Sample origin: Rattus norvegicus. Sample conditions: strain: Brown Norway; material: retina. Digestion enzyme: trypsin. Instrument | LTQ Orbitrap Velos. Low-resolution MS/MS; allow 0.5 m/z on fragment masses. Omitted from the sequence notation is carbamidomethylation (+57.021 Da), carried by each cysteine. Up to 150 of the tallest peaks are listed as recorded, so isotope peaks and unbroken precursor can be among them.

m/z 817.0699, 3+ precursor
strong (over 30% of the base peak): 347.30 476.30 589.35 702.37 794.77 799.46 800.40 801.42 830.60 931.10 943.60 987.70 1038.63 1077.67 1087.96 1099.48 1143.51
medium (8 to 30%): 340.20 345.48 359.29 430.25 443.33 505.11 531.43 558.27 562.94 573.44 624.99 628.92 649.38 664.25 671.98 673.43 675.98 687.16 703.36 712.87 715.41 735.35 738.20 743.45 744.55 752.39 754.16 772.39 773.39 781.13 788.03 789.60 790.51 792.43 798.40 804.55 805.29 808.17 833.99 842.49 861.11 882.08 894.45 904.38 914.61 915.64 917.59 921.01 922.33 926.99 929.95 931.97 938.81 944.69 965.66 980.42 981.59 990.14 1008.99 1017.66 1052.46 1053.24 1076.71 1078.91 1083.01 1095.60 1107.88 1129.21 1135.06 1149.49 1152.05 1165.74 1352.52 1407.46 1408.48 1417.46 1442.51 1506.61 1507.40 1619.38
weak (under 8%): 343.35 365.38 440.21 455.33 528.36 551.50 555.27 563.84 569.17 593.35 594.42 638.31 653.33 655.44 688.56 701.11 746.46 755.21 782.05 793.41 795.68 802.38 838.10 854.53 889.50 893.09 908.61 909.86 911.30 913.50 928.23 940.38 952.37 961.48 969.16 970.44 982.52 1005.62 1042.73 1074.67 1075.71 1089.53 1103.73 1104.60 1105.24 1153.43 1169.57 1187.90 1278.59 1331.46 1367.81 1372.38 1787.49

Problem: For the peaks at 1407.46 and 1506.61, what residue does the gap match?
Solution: The match is valine (V): gap 99.15, residue mass 99.07.

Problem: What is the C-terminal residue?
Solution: That is lysine (K).

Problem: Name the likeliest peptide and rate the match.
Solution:
1. ELDLSNNCMGDTGVLQLLESLK [almost certain]

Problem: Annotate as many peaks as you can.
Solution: 347.30 (y3); 476.30 (y4); 589.35 (y5); 702.37 (y6); 830.60 (y7); 943.60 (y8); 1042.73 (y9); 1099.48 (y10); 687.16 (y13²⁺); 752.39 (y14²⁺); 889.50 (y16²⁺); 990.14 (y18²⁺); 558.27 (b5); 1077.67 (b9); 675.98 (b12²⁺); 1407.46 (b13); 1506.61 (b14); 754.16 (b14²⁺); 931.10 (b17²⁺); 987.70 (b18²⁺); 340.20 (b3-H2O); 801.42 (b15-H2O²⁺); 703.36 (y6 13C); 944.69 (y8 13C); 1408.48 (b13 13C)